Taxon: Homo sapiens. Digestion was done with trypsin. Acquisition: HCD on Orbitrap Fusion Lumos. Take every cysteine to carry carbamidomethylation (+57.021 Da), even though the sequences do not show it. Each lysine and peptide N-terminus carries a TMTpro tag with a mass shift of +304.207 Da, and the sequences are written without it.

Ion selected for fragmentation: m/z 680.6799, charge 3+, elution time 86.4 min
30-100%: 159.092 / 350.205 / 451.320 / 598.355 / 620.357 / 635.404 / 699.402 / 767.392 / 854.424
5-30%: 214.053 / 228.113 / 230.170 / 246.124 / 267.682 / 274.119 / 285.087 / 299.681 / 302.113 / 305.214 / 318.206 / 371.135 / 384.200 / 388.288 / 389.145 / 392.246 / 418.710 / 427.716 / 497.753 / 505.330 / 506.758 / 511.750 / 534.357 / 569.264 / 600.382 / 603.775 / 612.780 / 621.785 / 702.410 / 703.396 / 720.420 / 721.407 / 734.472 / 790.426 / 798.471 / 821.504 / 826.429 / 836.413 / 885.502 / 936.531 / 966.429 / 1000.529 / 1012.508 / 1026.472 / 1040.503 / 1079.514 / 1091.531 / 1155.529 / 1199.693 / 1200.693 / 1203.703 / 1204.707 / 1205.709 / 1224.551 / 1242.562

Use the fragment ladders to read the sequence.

A precursor at m/z 680.6799 with charge 3+ means a neutral mass of 2039.018 Da.

y ladder, read from the C-terminal end, beginning with water plus a proton (19.018):
y1 451.320: +432.302 = K(+304.21)
y2 598.355: +147.035 = M(+15.99)
y3 699.402: +101.047 = T
y4 798.471: +99.069 = V
y5 885.502: +87.031 = S
y6 1000.529: +115.027 = D
Going from the last y ion to the whole peptide (MH+): 1039.50 = an unresolved gap

b ladder, starting at 1.007 for a proton, read from the N-terminus:
b1 392.246: +391.239 = S with the terminal +304.21
b2 505.330: +113.084 = L/I
b3 620.357: +115.027 = D
b4 767.392: +147.035 = M(+15.99)
b5 854.424: +87.032 = S
b6 1040.503: +186.079 = W
b7 1155.529: +115.026 = D
b8 1242.562: +87.033 = S

Peptide matched to the spectrum: SIDM[+15.9949]SWDSVTM[+15.9949]K, computed mass 2039.020 Da. Caveat: nothing in these steps tells L from I.

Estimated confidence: very strong
Fragment annotation: 699.402 (y3), 451.320 (y1), 854.424 (b5), 635.404 (y3-CH4SO), 159.092 (imm. W), 620.357 (b3), 767.392 (b4), 598.355 (y2), 350.205 (y3(2+)), 836.413 (b5-H2O), 534.357 (y2-CH4SO), 505.330 (b2), 1224.551 (b8-H2O), 1155.529 (b7), 1000.529 (y6), 790.426 (b5-CH4SO), 1040.503 (b6), 392.246 (b1), 885.502 (y5), 305.214 (intact tag), 936.531 (y6-CH4SO), 318.206 (y3-CH4SO(2+)), 1242.562 (b8), 389.145 (SWD internal), 798.471 (y4), 1091.531 (b7-CH4SO), 821.504 (y5-CH4SO), 274.119 (SW internal), 703.396 (b4-CH4SO), 299.681 (y2(2+)), 302.113 (WD internal), 246.124 (SW-CO internal), 371.135 (SWD-H2O internal), 734.472 (y4-CH4SO), 826.429 (a5), 1012.508 (a6), 267.682 (y2-CH4SO(2+))